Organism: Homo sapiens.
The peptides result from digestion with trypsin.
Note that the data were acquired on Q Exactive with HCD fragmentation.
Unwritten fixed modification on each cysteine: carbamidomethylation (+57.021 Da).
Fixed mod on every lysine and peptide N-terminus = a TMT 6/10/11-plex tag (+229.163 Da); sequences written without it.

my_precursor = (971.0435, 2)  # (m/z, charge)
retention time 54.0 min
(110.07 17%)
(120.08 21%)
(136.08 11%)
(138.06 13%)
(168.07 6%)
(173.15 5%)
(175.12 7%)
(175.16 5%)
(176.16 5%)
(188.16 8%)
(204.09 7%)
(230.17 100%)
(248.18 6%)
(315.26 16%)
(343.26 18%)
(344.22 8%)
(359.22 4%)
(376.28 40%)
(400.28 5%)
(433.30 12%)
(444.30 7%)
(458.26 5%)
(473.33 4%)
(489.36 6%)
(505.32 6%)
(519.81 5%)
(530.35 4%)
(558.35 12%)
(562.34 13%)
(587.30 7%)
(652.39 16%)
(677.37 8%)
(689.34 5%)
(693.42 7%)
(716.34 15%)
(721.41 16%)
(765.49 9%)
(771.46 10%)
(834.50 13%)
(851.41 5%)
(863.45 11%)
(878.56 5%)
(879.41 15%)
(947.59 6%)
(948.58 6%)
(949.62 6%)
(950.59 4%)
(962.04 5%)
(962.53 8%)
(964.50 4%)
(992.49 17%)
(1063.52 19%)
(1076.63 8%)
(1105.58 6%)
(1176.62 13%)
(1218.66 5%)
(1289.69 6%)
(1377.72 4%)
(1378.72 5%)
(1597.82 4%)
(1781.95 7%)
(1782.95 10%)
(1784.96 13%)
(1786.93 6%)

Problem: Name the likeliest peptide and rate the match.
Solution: NNEEYLALIFEK, probability 99%

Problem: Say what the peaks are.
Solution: 376.28 (y1), 505.32 (y2), 652.39 (y3), 878.56 (y5), 344.22 (b1), 458.26 (b2), 587.30 (b3), 716.34 (b4), 879.41 (b5), 992.49 (b6), 1063.52 (b7), 1176.62 (b8), 1289.69 (b9), 851.41 (a5), 964.50 (a6), 962.04 (precursor-18^2), 962.53 (precursor-17^2), 120.08 (immonium F), 136.08 (immonium Y), 230.17 (whole tag)

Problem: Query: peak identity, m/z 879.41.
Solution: m/z 879.41, ion b5, the first 5 residues (NNEEY), charge 1+.